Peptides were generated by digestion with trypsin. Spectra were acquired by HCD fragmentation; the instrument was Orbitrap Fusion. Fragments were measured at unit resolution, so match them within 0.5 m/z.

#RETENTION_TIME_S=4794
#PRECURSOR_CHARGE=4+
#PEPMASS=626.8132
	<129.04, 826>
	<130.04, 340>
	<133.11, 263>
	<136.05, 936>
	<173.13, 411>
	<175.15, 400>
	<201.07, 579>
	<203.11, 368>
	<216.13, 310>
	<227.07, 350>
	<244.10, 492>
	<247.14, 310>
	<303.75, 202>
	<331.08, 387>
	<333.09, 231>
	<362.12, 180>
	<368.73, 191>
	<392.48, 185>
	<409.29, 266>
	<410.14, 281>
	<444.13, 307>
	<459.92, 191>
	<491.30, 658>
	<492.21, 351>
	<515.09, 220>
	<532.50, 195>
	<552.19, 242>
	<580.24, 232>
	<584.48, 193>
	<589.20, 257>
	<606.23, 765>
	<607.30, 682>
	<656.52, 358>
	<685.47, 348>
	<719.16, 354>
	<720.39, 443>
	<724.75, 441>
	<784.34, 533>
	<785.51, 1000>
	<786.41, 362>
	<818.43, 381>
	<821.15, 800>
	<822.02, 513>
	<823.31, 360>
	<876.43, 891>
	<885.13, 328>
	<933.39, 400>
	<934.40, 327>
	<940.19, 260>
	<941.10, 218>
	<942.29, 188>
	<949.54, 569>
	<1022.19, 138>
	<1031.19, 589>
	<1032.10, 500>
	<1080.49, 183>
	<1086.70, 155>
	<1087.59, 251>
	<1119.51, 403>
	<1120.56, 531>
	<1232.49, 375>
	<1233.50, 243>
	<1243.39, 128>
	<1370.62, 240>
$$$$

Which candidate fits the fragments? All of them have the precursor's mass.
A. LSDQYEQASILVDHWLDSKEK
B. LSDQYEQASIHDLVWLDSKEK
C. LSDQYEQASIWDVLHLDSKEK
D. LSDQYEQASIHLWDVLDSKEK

Answer: D (LSDQYEQASIHLWDVLDSKEK).

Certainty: 0.99
Peak annotations: 129.04 (y1-18), 136.05 (imm. Y), 173.13 (a2), 201.07 (b2), 303.75 (y5^2), 368.73 (b6^2), 410.14 (y7^2), 444.13 (b4), 491.30 (y4), 589.20 (b5-18 or y5-17), 606.23 (y5), 685.47 (y11^2), 785.51 (y13^2), 818.43 (y7), 821.15 (y14^2), 885.13 (y15^2), 933.39 (y8), 949.54 (y16^2), 1022.19 (y17-18^2), 1031.19 (y17^2), 1119.51 (y9), 1232.49 (y10), 1233.50 (y10 iso1)